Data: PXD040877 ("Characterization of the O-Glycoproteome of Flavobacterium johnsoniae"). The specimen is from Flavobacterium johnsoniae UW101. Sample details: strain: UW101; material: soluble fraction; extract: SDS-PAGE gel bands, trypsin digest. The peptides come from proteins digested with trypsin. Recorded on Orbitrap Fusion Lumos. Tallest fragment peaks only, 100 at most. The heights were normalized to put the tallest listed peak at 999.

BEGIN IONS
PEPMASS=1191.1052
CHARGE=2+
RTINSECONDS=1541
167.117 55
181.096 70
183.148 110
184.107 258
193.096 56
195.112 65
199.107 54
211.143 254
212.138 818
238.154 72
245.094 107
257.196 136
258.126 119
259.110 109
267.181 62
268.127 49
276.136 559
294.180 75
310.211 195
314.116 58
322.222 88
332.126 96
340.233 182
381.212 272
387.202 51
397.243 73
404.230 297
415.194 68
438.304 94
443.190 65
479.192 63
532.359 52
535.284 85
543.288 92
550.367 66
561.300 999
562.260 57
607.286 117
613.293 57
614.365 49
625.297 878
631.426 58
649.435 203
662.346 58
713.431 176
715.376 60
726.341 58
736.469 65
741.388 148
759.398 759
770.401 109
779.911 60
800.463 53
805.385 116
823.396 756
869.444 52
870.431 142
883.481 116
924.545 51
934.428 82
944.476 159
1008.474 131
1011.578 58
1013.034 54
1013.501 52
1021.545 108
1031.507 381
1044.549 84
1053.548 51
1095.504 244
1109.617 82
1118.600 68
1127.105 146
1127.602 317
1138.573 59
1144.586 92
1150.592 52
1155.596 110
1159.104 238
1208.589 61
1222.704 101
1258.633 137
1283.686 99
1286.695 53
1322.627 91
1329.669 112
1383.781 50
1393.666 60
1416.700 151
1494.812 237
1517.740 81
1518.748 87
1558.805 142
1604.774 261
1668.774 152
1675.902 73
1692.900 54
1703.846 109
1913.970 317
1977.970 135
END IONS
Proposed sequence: M[+15.9949]KKPLVSTSANISGQPTPM[+15.9949]SFK [0.99]
Elemental formula: C103H173N27O33S2 | Monoisotopic mass: 2380.2131 Da | Error: -7.2 ppm | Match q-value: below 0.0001 | From protein: L-threonylcarbamoyladenylate synthase (Fjoh_2512, A5FGX4) | Location: 126-147 | Residues the ladder does not order: M1-K2, P4-L5, T8-S9, G14-Q15, P18-M19, F21-K22
Ions assigned: 561.300 = y5-CH4SO; 625.297 = y5; 212.138 = b2-CH4SO; 759.398 = y7-CH4SO; 823.396 = y7; 276.136 = b2; 1031.507 = y10-CH4SO; 1913.970 = y19-CH4SO; 404.230 = b3; 381.212 = y3; 1604.774 = y16-CH4SO; 1095.504 = y10; 1159.104 = precursor-CH4SO^2+; 1494.812 = b15-CH4SO; 649.435 = b6-CH4SO; 310.211 = int(PLV); 340.233 = b3-CH4SO; 713.431 = b6; 944.476 = y9-CH4SO; 1668.774 = y16; 1416.700 = y14-CH4SO; 1558.805 = b15; 1258.633 = y12-CH4SO; 1977.970 = y19; 1008.474 = y9; 258.126 = b2-H2O; 607.286 = y5-H2O; 805.385 = y7-H2O; 1329.669 = y13-CH4SO; 1155.596 = b11-H2O; 1703.846 = y17-CH4SO; 259.110 = b2-NH3; 1021.545 = y20-CH4SO^2+; 1222.704 = b12-CH4SO; 332.126 = int(PM[+15.9949]S); 438.304 = int(KPLV); 1144.586 = y11-CH4SO; 1322.627 = y12; 1518.748 = y15-CH4SO isotope; 1044.549 = y20-H2O^2+; 934.428 = y8-NH3; 1109.617 = b11-CH4SO; 1517.740 = y15-CH4SO; 294.180 = y2; 397.243 = int(PLVS); 550.367 = b5-CH4SO; 443.190 = int(PTPM[+15.9949]); 736.469 = b7-CH4SO; 479.192 = int(PM[+15.9949]SF); 1208.589 = y11; 779.911 = b15^2+; 1393.666 = y13; 662.346 = y6-CH4SO; 726.341 = y6; 314.116 = int(PM[+15.9949]S-H2O); 1286.695 = b12; 800.463 = b7; 1053.548 = y20^2+; 924.545 = b9-CH4SO; 387.202 = b3-NH3; 614.365 = b5